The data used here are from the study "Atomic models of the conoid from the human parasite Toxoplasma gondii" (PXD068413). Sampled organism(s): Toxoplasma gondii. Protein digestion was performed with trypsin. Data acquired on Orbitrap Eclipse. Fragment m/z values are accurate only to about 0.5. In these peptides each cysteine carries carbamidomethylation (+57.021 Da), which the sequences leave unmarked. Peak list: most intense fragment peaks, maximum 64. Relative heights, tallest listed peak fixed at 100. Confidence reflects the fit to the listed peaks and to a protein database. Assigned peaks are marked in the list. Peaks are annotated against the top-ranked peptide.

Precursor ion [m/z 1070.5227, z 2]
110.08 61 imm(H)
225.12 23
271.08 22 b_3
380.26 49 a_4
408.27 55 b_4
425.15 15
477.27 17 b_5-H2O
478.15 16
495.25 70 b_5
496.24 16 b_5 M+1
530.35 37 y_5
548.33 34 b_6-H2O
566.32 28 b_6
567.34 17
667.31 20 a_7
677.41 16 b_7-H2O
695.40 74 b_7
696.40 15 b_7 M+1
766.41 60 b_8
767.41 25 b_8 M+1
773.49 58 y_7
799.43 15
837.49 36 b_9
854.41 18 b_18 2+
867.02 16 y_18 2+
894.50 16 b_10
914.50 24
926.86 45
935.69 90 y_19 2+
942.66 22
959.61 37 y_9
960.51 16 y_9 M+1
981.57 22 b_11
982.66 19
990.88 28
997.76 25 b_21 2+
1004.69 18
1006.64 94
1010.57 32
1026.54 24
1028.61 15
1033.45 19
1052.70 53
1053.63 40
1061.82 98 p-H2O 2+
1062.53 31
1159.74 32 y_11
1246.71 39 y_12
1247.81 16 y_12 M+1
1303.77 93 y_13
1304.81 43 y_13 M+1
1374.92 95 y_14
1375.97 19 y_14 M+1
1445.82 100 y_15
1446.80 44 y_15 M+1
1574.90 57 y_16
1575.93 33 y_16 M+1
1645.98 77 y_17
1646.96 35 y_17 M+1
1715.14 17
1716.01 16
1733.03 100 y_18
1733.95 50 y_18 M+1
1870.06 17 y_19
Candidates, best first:
#1 AAQHSAEAAGSSLGESRPATNK (near certain)
Precursor mass error: +0.2 ppm
Source protein: KH domain protein (TGME49_280370, S8GMW2)
Position in protein: 374-395
Organism: Toxoplasma gondii
Order taken from the database: A1-Q3, S12-L13, G14-E15, S16-R17, A19-N21